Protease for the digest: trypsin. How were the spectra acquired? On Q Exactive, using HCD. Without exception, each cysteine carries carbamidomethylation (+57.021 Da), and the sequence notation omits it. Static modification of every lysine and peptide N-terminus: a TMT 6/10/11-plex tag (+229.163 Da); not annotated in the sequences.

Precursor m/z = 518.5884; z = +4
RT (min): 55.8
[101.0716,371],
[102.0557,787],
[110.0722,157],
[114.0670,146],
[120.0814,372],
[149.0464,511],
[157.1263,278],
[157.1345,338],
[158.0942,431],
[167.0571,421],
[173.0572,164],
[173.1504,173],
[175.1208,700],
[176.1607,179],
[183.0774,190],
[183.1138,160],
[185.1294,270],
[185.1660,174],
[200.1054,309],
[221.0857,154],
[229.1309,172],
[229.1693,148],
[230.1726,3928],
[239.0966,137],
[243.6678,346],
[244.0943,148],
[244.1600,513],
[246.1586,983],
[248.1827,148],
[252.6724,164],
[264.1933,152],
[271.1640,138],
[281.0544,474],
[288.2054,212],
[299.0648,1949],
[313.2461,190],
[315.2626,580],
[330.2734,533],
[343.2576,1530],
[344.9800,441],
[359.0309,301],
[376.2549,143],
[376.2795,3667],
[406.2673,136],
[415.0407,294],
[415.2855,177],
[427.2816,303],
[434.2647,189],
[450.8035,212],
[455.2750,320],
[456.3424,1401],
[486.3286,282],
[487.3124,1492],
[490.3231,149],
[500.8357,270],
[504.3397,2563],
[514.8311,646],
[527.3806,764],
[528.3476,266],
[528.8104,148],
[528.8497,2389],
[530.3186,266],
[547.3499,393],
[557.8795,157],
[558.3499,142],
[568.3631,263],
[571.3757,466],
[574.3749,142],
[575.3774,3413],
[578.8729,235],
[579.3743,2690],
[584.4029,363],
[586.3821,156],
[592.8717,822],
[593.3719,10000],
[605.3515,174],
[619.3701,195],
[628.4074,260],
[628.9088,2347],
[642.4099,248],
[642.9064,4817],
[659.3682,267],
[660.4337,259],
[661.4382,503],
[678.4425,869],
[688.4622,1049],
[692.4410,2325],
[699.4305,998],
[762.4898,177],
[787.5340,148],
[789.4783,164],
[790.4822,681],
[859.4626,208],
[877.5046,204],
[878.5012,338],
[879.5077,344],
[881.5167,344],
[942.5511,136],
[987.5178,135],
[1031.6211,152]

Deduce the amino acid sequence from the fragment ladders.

Neutral precursor mass: 2070.324 Da, from m/z 518.5884 at charge 4+.

The y series goes from the C-terminus, and its starting value is water plus a proton (19.018):
y1 376.2795: +357.2617 = K(+229.16)
y2 504.3397: +128.0602 = Q
y3 575.3774: +71.0377 = A
y4 688.4622: +113.0848 = L/I
y5 787.5340: +99.0718 = V
Spacing between the final y ion and MH+: 1283.80 = residues left unassigned

b series read N-terminus first; origin at a proton (1.007):
b1 343.2576: +342.2503 = L/I with the terminal +229.16
b2 456.3424: +113.0848 = L/I
b3 527.3806: +71.0382 = A
b4 584.4029: +57.0223 = G
b5 699.4305: +115.0276 = D

From b 699.4305, y 787.5340 and the neutral mass: 585.37 = residues left unassigned

That gives LLAGD[585.37]VLAQK; these steps do not settle the rest. Mass does not tell L from I, so L stands for either.

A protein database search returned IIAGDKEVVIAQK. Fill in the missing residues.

- K(+229.16)EV: calculated 585.369, observed 585.37
Peptide mass: 2070.302 Da (calculated).

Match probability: 99%
Ions assigned:
- 593.3719: b7^2
- 642.9064: b8^2
- 230.1726: intact tag
- 376.2795: y1
- 575.3774: y3
- 504.3397: y2
- 528.8497: b6^2
- 692.4410: b9^2
- 343.2576: b1
- 487.3124: y2-NH3
- 456.3424: b2
- 688.4622: y4
- 699.4305: b5
- 678.4425: y8-NH3^2
- 102.0557: imm(E)
- 527.3806: b3
- 315.2626: a1
- 244.1600: y2-NH3^2
- 101.0716: imm(Q)
- 584.4029: b4
- 157.1345: IA-CO internal
- 200.1054: AQ internal
- 486.3286: y2-H2O
- 185.1294: IA internal
- 530.3186: GDK internal
- 252.6724: y2^2
- 173.0572: GD internal
- 586.3821: KEV internal
- 244.0943: AGD internal
- 787.5340: y5
- 558.3499: y3-NH3